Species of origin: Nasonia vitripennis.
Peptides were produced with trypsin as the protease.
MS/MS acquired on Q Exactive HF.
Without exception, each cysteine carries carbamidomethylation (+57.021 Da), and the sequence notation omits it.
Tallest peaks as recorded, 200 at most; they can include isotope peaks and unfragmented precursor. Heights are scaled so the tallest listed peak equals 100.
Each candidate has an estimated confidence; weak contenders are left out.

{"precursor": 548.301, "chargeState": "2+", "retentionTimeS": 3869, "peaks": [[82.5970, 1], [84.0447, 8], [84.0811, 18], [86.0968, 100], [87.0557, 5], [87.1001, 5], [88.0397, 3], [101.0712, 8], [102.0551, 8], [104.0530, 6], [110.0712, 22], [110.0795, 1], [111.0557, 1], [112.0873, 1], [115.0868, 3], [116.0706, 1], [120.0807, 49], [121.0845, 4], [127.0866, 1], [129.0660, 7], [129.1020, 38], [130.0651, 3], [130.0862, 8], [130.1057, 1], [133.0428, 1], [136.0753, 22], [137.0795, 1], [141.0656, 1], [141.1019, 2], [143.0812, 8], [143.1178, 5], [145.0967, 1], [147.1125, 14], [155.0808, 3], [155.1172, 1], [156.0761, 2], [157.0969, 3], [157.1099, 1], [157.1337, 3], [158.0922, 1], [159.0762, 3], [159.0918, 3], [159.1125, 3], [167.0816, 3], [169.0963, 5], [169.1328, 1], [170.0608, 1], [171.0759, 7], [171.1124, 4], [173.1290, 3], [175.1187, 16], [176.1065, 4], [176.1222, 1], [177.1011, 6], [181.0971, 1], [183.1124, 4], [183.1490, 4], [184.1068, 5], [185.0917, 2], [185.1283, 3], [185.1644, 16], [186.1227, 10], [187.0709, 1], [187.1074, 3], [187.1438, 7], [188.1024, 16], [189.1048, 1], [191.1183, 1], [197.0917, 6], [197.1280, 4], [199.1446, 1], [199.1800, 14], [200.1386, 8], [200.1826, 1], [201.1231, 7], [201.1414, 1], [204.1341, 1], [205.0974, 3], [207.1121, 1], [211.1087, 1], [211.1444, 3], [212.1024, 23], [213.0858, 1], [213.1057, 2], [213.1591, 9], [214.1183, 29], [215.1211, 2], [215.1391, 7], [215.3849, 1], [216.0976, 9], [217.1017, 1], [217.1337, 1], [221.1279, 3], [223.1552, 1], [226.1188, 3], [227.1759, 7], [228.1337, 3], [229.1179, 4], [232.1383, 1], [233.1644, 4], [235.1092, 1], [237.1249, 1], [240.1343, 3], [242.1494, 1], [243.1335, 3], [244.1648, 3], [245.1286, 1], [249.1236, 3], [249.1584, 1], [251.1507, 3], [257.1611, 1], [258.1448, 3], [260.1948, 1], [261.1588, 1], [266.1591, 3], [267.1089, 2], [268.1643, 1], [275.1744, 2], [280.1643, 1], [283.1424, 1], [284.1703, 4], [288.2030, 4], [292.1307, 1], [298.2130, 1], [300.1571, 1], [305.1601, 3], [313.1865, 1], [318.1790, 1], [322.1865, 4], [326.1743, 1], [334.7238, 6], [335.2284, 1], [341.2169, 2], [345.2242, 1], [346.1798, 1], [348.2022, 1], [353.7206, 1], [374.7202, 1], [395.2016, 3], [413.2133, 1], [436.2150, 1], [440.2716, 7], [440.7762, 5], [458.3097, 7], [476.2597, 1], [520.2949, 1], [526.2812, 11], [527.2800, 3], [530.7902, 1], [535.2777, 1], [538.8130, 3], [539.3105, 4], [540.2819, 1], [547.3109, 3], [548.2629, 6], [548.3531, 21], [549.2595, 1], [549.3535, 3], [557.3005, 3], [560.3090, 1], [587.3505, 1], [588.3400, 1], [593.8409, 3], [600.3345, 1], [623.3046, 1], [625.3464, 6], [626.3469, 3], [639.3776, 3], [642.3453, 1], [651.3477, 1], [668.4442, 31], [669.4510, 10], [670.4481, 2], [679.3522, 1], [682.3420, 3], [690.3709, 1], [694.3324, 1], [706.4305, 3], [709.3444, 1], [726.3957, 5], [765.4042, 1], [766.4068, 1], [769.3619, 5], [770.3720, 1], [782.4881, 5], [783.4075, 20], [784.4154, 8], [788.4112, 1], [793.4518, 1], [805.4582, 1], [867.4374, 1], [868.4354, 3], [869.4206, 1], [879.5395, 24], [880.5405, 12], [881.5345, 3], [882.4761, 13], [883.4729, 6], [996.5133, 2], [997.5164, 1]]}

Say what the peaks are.
175.1187 y_1; 322.1865 y_2; 526.2812 y_4; 625.3464 y_5; 726.3957 y_6; 783.4075 y_7; 882.4761 y_8; 996.5133 y_9; 214.1183 b_2; 313.1865 b_3; 157.1099 y_1-18; 158.0922 y_1-17; 305.1601 y_2-17; 765.4042 y_7-18; 197.0917 b_2-17; 186.1227 a_2; 240.1343 internal VGT-18; 258.1448 internal VGT; 87.0557 immonium N; 112.0873 immonium R-17; 120.0807 immonium F; 121.0845 immonium F 13C; 176.1222 y_1 13C; 215.1211 b_2 13C; 527.2800 y_4 13C; 626.3469 y_5 13C; 766.4068 y_7-18 13C; 784.4154 y_7 13C; 883.4729 y_8 13C; 997.5164 y_9 13C

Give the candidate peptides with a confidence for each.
{"VNVGTVGFFR": "99%"}
Probably mixed in: NTPNPLGILR (2+), giving 216.0976 b_2; 288.2030 y_2; 458.3097 y_4; 668.4442 y_6; 782.4881 y_7; 879.5395 y_8